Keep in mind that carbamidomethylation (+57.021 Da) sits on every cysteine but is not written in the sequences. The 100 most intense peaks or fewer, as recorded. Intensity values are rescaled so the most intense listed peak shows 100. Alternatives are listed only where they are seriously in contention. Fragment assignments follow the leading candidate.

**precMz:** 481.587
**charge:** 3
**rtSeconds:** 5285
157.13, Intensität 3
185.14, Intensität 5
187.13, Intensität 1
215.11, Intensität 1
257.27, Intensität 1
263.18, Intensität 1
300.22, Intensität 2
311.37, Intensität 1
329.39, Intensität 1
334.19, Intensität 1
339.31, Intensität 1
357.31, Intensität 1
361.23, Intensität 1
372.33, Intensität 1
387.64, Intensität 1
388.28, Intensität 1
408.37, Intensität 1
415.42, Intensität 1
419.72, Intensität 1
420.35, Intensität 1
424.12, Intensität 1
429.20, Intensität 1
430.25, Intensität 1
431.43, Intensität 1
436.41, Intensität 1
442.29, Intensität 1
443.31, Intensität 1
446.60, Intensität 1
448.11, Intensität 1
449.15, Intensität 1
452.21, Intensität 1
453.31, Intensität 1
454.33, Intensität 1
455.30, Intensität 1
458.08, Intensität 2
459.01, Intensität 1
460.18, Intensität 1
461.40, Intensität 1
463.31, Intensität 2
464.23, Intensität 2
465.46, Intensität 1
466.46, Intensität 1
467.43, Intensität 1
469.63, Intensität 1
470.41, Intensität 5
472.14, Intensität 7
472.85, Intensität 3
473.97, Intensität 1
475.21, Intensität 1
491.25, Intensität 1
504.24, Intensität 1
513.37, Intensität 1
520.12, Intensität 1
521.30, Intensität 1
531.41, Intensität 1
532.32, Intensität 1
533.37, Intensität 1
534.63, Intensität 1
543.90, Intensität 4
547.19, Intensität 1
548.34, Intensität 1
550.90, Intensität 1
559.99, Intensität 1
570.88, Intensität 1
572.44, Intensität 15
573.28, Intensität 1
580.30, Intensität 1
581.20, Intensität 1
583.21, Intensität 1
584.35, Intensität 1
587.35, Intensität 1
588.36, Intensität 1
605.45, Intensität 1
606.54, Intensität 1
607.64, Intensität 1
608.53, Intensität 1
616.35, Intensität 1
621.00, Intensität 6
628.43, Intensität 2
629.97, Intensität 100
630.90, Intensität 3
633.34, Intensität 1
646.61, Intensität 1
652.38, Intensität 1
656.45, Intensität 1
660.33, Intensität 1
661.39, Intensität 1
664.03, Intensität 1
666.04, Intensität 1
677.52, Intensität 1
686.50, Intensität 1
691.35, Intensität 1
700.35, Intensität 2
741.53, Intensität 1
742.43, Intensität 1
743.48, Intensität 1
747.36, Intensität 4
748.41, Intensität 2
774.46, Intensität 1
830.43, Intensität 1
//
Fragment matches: y6 = 629.97, y6 isotope = 630.90
Candidate: DAGAGGLSLAIEGPSK
Chance of being right: 0.30
Lower-ranked matches: something unlisted (prob. 0.70)
Measured neutral mass: 1441.739 Da

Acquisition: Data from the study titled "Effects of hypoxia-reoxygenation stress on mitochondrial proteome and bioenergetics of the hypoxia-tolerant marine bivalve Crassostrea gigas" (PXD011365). The sample comes from Magallana gigas. Sample conditions: material: gill mitochondria; extract: phosphoprotein-enriched mitochondrial proteins. Enzyme: trypsin. MS2 fragmentation method: CID. Low-resolution MS/MS; allow 0.5 m/z on fragment masses.